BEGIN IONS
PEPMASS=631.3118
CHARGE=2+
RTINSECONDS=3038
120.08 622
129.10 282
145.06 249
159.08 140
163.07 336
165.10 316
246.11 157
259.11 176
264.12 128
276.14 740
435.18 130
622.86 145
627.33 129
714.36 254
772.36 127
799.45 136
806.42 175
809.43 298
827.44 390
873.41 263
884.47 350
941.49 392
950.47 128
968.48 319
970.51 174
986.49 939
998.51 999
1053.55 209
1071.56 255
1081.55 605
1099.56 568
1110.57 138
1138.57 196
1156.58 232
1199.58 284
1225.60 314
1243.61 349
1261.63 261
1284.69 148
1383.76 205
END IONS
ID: FQLTHSLGGGTGS (near certain, 99%)
Modifications: none
Molecular formula: C54H84N16O19
Monoisotopic mass: 1260.6099 Da
Mass error: -0.6 ppm
Explained intensity: 78%
Measured neutral mass: 1260.609 Da
Residues the ladder does not order: F1-Q2
Peak annotations:
120.08 immonium F
145.06 y2-H2O
159.08 GT internal
163.07 y2
246.11 y3-H2O
259.11 b2-NH3
264.12 y3
276.14 b2
435.18 y6
627.33 b5
714.36 b6
772.36 y9
799.45 a7
809.43 b7-H2O
827.44 b7
873.41 y10
884.47 b8
941.49 b9
968.48 y11-H2O
970.51 a10
986.49 y11
998.51 b10
1071.56 a11
1081.55 b11-H2O
1099.56 b11
1138.57 b12-H2O
1156.58 b12
1261.63 precursor

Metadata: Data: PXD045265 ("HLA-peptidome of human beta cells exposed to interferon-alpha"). This one is from Homo sapiens. Immunopeptidomics of the human ECN90 beta-cell line, resting or exposed to interferon-alpha, to see how the cytokine changes the HLA class I peptide repertoire. Only interferon-alpha-treated runs are present in this subset, with biological replicates split into odd and even HPLC fractions. Recorded for this sample: strain: ECN90 beta-cell line; material: pancreatic beta cells; treatment: interferon-alpha; fraction: odd HPLC fractions pool. Digestion: none; peptides measured without protease treatment. MS/MS acquired on Q Exactive HF.